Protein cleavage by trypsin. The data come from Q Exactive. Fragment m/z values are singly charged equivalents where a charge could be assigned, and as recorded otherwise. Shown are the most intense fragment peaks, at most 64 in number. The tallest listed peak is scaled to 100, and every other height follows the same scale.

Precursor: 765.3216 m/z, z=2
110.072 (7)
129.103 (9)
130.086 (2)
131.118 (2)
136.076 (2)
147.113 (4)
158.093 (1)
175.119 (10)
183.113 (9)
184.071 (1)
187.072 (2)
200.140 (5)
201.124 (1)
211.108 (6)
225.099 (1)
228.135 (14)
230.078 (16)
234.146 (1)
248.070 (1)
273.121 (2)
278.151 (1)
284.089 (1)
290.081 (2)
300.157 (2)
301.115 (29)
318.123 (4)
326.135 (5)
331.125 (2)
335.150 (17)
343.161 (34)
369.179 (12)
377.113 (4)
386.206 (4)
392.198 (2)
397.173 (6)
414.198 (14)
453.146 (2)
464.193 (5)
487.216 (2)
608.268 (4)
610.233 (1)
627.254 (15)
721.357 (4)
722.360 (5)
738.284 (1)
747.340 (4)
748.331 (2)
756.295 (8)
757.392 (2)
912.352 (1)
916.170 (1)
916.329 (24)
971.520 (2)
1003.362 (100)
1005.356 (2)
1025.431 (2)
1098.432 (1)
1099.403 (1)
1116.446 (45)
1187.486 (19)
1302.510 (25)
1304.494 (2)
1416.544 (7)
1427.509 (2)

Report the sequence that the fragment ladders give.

Given a precursor m/z of 765.3216 and a charge of 2+, the neutral mass equals 1528.629 Da.

From a start of water plus a proton (19.018), the y ions read from the C-terminal end:
y1 175.119: +156.101 = R
y2 335.150: +160.031 = C(+57.02)
y3 464.193: +129.043 = E
y4 627.254: +163.061 = Y
y5 756.295: +129.041 = E
y6 916.329: +160.034 = C(+57.02)
y7 1003.362: +87.033 = S
y8 1116.446: +113.084 = L/I
y9 1187.486: +71.040 = A
y10 1302.510: +115.024 = D
y11 1416.544: +114.034 = N
How far from the last y ion to MH+? 113.09 = L/I

Here is the b series, read from the N-terminus and starting from a proton (1.007):
b2 228.135: +227.128 = possibly A + R, or L/I + N, or Q + V (order not shown)
b3 343.161: +115.026 = D
b4 414.198: +71.037 = A

Answer: the peptide is INDALSC(cam)EYEC(cam)R, with calculated mass 1528.629 Da. Caveat: nothing in these steps tells L from I.

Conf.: 99%
Peak labels: 1003.362 -> y7, 1116.446 -> y8, 343.161 -> b3, 301.115 -> int NDA, 1302.510 -> y10, 916.329 -> y6, 1187.486 -> y9, 335.150 -> y2, 230.078 -> int ND, 627.254 -> y4, 228.135 -> b2, 414.198 -> b4, 175.119 -> y1, 183.113 -> int LS-18, 756.295 -> y5, 1416.544 -> y11, 211.108 -> b2-17, 397.173 -> b4-17, 326.135 -> b3-17, 464.193 -> y3, 200.140 -> a2, 386.206 -> a4, 318.123 -> y2-17, 377.113 -> int SC(cam)E, 187.072 -> int DA, 290.081 -> int C(cam)E, 300.157 -> int DAL, 136.076 -> imm Y, 453.146 -> int C(cam)EY, 248.070 -> int SC(cam), 738.284 -> y5-18, 1098.432 -> y8-18, 610.233 -> y4-17, 201.124 -> int LS, 158.093 -> y1-17